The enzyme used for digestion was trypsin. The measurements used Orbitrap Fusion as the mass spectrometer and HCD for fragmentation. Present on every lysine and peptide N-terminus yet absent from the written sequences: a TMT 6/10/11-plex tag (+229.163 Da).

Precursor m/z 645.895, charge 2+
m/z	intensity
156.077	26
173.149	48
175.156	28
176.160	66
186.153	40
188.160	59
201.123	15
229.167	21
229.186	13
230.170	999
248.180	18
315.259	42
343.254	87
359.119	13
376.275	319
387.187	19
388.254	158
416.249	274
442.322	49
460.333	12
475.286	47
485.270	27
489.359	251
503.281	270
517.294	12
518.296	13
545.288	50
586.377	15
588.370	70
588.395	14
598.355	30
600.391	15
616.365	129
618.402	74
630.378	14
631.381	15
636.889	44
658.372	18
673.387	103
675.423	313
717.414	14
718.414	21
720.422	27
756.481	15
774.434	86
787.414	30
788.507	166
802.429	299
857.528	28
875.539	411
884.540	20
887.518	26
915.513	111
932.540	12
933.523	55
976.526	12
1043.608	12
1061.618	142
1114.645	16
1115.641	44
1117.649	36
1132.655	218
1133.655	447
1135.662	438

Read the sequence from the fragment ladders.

For precursor m/z 645.895 and charge 2+: neutral mass 1289.775 Da.

The y ladder begins at 19.018 (water plus a proton) and is read from the C-terminus:
y1 376.275: +357.257 = K(+229.16)
y2 489.359: +113.084 = L/I
y3 618.402: +129.043 = E
y4 675.423: +57.021 = G
y5 788.507: +113.084 = L/I
y6 875.539: +87.032 = S
Step from the final y ion to the whole peptide (MH+): 415.24 = W with the terminal +229.16

With a proton (1.007) as the starting point, the b ladder from the N-terminus reads:
b1 416.249: +415.242 = W with the terminal +229.16
b2 503.281: +87.032 = S
b3 616.365: +113.084 = L/I
b4 673.387: +57.022 = G
b5 802.429: +129.042 = E
b6 915.513: +113.084 = L/I
From the last b ion to the whole peptide (MH+, less water): 357.26 = K(+229.16)

So the match is WSLGELK, and its mass works out to 1289.775 Da. Note that the steps do not separate L from I.

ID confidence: secure, 99%
Fragment matches: y1 (376.275), y2 (489.359), y3 (618.402), y4 (675.423), y5 (788.507), y6 (875.539), b1 (416.249), b2 (503.281), b3 (616.365), b4 (673.387), b5 (802.429), b6 (915.513), y3-H2O (600.391), y6-H2O (857.528), b2-H2O (485.270), b3-H2O (598.355), a1 (388.254), a2 (475.286), a3 (588.370), a5 (774.434), a6 (887.518), p-H2O^2 (636.889), internal SL (201.123), internal SLGE (387.187), intact tag (230.170)